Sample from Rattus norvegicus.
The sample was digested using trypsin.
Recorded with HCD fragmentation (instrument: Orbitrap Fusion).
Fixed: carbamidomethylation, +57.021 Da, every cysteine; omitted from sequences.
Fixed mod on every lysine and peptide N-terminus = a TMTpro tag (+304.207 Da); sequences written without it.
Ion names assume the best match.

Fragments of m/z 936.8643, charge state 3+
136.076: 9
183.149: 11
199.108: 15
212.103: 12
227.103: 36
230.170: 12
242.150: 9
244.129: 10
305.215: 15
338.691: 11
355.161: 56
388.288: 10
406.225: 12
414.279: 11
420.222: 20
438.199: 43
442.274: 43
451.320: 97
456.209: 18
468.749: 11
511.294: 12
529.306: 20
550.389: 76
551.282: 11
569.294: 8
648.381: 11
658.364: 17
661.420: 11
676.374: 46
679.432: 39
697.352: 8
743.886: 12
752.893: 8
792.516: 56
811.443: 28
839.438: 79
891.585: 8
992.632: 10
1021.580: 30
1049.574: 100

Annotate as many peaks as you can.
451.32: y1; 550.39: y2; 679.43: y3; 792.52: y4; 891.59: y5; 992.63: y6; 442.27: b1; 529.31: b2; 676.37: b3; 338.69: b3²⁺; 839.44: b4; 420.22: b4²⁺; 468.75: b5²⁺; 1049.57: b6; 752.89: b10²⁺; 661.42: y3-H2O; 511.29: b2-H2O; 658.36: b3-H2O; 743.89: b10-H2O²⁺; 414.28: a1; 648.38: a3; 811.44: a4; 1021.58: a6; 199.11: PE-CO internal; 227.10: PE internal; 242.15: LQ internal; 355.16: PEQ internal; 456.21: PEQT internal; 569.29: PEQTL internal; 697.35: PEQTLQ internal; 136.08: imm(Y); 305.22: whole tag

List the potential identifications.
HSFYPIPEQTLQATVLEVK
Conf.: 99%

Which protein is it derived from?
Voltage-gated delayed rectifier potassium channel KCNH1 (Kcnh1, Q63472), residues 885 to 903.

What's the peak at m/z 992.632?
The signal at m/z 992.632 is annotated y6: the last 6 residues (TVLEVK), charge 1+.

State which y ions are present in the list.
y1, y2, y3, y4, y5 and y6.